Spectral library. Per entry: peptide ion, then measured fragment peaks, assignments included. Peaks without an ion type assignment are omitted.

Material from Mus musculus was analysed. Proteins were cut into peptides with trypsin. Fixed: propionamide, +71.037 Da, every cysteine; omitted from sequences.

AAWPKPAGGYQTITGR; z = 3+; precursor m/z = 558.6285
136.075 377 imm Y
141.102 35 internal PA-CO
143.081 68 b_2
158.093 32 y_1-NH3
159.091 999 imm W
169.097 32 internal PA
175.118 73 y_1
187.144 38 internal TI-CO
215.113 30 y_2-NH3
215.137 24 internal TI
226.117 22 internal PAG
226.154 217 internal PK
232.140 65 y_2
258.123 26 internal AW
283.141 22 internal PAGG
284.139 24 internal WP
316.161 36 y_3-NH3
329.188 55 y_6-H2O^2
333.187 253 y_3
412.235 24 internal WPK
446.201 36 internal PAGGY
446.269 186 y_4
451.267 27 internal PKPAG
508.286 153 internal PKPAGG
547.319 483 y_5
551.781 28 y_11-H2O^2
552.281 53 y_11-NH3^2
560.789 93 y_11^2
615.831 17 y_12-H2O^2
624.836 43 y_12^2
657.368 31 y_6-H2O
658.352 60 y_6-NH3
671.350 111 b_13^2
673.362 39 y_13^2
675.380 128 y_6
836.436 64 b_9
952.478 34 y_9
1023.509 19 y_10
1102.560 26 y_11-H2O
1103.546 44 y_11-NH3
1120.569 137 y_11
ID confidence: secure, 99%

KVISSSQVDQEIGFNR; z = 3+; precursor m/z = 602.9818
171.113 34 internal IG
175.119 141 y_1
201.124 29 internal IS
215.103 63 internal VD
216.098 81 internal SQ
228.170 59 b_2
240.099 36 internal QE-H2O
244.093 143 internal DQ
258.109 40 internal QE
272.136 77 y_2-NH3
289.161 82 y_2
323.244 31 b_3-H2O
341.255 175 b_3
343.160 66 internal QVD
373.133 82 internal DQE
390.161 40 internal SSSQ
423.220 43 y_7-H2O^2
428.284 49 b_4
436.231 155 y_3
476.227 69 y_4-NH3
493.251 999 y_4
515.314 72 b_5
584.337 64 b_6-H2O
606.335 608 y_5
702.410 29 a_7
712.396 52 b_7-H2O
713.388 29 b_7-NH3
717.364 40 y_6-H2O
730.409 318 b_7
735.378 286 y_6
801.485 29 a_8
829.478 117 b_8
846.409 115 y_7-NH3
863.440 148 y_7
944.499 91 b_9
961.431 54 y_8-NH3
978.459 191 y_8
1060.497 28 y_9-NH3
1072.556 59 b_10
1201.606 59 b_11
ID confidence: secure, 99%